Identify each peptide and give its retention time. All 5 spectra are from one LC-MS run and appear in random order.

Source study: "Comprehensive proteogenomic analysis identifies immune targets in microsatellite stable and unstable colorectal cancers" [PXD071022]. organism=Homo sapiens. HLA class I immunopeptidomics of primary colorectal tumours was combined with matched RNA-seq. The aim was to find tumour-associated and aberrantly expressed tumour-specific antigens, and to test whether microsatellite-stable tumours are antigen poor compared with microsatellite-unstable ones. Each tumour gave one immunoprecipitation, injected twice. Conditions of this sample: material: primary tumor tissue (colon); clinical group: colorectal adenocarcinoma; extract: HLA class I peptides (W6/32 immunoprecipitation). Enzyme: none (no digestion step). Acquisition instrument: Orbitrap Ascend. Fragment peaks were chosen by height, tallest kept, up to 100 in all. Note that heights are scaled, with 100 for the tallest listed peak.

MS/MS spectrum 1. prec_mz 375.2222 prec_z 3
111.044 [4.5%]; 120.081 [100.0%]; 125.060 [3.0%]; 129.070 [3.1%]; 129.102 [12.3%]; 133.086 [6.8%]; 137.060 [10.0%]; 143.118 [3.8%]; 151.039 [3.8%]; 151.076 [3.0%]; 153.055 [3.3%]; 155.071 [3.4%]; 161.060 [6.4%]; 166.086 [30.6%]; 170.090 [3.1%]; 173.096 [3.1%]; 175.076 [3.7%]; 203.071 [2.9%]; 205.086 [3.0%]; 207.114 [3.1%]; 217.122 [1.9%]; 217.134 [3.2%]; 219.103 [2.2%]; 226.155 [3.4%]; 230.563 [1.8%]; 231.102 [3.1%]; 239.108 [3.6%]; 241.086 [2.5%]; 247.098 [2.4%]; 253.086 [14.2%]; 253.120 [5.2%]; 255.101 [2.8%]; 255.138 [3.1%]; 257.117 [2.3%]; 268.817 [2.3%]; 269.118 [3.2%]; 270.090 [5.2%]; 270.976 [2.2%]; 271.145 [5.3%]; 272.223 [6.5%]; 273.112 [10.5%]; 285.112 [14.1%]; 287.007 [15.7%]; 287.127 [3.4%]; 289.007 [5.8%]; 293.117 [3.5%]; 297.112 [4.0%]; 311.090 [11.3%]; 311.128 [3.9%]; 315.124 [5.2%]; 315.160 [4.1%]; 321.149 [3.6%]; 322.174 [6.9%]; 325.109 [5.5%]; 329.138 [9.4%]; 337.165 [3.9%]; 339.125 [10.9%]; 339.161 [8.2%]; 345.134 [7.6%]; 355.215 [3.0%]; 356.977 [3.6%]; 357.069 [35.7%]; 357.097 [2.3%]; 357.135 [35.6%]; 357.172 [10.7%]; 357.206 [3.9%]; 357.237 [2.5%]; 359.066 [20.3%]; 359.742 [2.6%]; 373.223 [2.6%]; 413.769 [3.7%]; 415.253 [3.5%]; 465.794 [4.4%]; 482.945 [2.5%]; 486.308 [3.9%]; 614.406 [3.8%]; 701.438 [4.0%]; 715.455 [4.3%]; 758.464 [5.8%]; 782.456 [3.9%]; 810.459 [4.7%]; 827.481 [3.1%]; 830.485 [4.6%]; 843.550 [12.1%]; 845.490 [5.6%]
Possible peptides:
#1 KPFKLSGLSF	confident
Interpreted peaks:
120.081: immonium F
166.086: y1
226.155: b2
253.120: y2
355.215: b3-18
373.223: b3
486.308: internal-PFKL
614.406: b5
701.438: b6
758.464: b7
RT: 87.6 min

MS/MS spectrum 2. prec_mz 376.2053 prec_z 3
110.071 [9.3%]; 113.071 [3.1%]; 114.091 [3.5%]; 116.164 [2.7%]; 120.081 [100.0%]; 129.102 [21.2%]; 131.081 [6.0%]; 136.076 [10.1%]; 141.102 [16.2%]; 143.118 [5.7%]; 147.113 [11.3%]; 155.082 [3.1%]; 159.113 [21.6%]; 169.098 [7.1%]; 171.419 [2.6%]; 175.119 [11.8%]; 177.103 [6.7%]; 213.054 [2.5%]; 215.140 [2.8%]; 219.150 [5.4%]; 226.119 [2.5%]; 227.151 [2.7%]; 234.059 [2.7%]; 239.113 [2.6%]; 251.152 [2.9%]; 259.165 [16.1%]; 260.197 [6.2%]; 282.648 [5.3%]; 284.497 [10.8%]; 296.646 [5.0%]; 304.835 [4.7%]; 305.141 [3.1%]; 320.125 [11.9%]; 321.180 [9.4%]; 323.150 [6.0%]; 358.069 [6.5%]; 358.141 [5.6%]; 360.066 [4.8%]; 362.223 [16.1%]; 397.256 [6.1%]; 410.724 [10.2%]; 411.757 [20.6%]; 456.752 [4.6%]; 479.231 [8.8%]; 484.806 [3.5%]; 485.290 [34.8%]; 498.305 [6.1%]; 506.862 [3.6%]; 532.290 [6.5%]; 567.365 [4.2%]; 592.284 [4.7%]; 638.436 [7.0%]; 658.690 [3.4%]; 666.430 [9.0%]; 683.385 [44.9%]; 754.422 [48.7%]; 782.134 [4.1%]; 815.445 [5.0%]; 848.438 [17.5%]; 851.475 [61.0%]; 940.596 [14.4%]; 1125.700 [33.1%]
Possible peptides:
#1 AGFPAGQTHLK	confident
Interpreted peaks:
110.071: immonium H
120.081: immonium F
129.102: y1-18
147.113: y1
226.119: internal-PAG
260.197: y2
284.497: y8^3
397.256: y3
498.305: y4
592.284: internal-PAGQTH
683.385: y6
754.422: y7
851.475: y8
RT: 36.3 min

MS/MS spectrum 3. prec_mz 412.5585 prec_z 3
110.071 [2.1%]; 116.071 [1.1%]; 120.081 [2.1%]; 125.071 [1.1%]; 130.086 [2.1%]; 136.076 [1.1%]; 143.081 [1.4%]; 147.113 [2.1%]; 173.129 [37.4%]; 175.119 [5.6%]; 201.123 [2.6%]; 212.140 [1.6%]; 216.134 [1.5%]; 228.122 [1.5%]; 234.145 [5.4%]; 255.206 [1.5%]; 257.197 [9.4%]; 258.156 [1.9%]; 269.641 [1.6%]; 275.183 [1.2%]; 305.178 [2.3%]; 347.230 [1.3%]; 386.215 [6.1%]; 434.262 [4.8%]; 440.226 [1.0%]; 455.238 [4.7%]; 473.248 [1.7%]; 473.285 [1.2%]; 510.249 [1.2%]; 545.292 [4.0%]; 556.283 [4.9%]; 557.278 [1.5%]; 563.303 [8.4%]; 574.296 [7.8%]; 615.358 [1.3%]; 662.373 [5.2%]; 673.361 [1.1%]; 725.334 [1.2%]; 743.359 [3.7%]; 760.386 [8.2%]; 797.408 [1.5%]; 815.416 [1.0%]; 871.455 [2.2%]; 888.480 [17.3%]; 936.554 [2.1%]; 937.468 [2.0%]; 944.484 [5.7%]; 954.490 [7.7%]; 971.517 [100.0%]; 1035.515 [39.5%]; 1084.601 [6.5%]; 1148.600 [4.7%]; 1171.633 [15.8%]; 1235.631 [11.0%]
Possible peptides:
#1 RTQSTVESLSK	confident
Interpreted peaks:
130.086: y1-17
147.113: y1
216.134: y2-18
228.122: b4-18^2
234.145: y2
258.156: b2
347.230: y3
386.215: b3
434.262: y4
455.238: b4-18
473.248: b4
545.292: y5-18
556.283: b5-18
563.303: y5
574.296: b5
662.373: y6
673.361: b6
RT: 22.9 min

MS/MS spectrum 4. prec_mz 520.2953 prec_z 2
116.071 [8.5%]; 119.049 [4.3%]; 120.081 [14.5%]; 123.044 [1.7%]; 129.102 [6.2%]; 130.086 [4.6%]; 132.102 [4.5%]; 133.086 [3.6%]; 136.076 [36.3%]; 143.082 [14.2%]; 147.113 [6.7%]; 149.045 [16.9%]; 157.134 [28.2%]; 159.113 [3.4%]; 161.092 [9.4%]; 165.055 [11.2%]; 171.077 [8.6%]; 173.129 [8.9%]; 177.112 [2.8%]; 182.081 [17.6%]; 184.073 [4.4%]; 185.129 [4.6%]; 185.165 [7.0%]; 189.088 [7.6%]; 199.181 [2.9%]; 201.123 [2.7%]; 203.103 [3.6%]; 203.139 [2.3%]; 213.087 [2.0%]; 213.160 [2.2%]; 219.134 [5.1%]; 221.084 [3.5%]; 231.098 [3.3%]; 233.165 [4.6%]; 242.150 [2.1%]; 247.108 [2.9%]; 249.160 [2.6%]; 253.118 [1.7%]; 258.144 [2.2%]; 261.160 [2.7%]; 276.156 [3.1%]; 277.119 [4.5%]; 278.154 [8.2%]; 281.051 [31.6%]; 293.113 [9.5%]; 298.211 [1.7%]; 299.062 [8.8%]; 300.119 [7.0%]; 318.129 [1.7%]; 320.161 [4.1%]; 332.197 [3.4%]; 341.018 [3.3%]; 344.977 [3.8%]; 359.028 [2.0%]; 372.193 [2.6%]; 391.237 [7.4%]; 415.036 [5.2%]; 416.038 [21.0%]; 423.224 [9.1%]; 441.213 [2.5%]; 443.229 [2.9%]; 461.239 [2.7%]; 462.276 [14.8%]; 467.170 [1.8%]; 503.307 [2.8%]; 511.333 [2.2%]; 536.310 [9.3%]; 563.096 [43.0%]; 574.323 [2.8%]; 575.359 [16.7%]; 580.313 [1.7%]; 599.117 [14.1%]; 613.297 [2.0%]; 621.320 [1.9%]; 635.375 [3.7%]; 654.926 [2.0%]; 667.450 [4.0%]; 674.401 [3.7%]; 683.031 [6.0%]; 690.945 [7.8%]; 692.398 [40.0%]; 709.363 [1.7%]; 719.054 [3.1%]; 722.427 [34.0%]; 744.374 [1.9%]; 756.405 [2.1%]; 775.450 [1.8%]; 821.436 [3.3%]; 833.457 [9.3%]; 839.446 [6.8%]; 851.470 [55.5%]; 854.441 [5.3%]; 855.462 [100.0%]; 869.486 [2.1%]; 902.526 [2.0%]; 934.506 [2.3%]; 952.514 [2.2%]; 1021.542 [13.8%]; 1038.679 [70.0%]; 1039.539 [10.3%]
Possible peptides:
#1 ALYGVLFEK	confident
Interpreted peaks:
120.081: immonium F
129.102: y1-18
130.086: y1-17
136.076: immonium Y
147.113: y1
157.134: a2
185.129: b2
258.144: y2-18
276.156: y2
320.161: internal-YGV
423.224: y3
536.310: y4
635.375: y5
692.398: y6
855.462: y7
Looks chimeric with: STEFLALMK [z=2] - b2 189.088, y2 278.154, b3 318.129, y3 391.237, y4 462.276, y5 575.359, y6 722.427, y7 851.470, y8 952.514
RT: 90.8 min

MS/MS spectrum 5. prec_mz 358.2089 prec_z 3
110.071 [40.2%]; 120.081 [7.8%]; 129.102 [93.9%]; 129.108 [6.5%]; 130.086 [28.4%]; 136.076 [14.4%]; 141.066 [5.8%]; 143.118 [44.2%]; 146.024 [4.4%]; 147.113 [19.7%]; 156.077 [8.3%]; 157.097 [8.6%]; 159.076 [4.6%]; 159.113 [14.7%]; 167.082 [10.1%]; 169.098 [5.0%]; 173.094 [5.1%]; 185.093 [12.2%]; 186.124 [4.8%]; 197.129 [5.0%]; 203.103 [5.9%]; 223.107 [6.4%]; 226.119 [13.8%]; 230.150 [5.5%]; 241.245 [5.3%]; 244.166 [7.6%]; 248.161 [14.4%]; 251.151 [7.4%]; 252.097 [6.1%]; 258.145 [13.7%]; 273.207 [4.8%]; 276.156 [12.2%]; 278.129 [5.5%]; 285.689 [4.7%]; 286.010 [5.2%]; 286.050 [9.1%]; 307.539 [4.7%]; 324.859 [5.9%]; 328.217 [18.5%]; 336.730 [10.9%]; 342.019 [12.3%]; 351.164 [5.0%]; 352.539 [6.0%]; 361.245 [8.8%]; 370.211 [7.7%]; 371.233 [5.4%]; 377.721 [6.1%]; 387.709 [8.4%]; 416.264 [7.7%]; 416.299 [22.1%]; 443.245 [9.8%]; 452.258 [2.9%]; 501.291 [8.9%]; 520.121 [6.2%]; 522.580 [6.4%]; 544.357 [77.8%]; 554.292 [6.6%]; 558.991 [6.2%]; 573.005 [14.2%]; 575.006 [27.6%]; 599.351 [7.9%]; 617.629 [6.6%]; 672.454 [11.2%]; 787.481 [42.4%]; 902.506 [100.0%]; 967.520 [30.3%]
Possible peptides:
#1 AVDDKQLRK	confident
Interpreted peaks:
129.102: y1-18
130.086: y1-17
143.118: a2
147.113: y1
258.145: a3
328.217: y5-17^2
336.730: y5^2
416.299: y3
443.245: y7-17^2
501.291: y8^2
544.357: y4
672.454: y5
787.481: y6
902.506: y7
RT: 12.3 min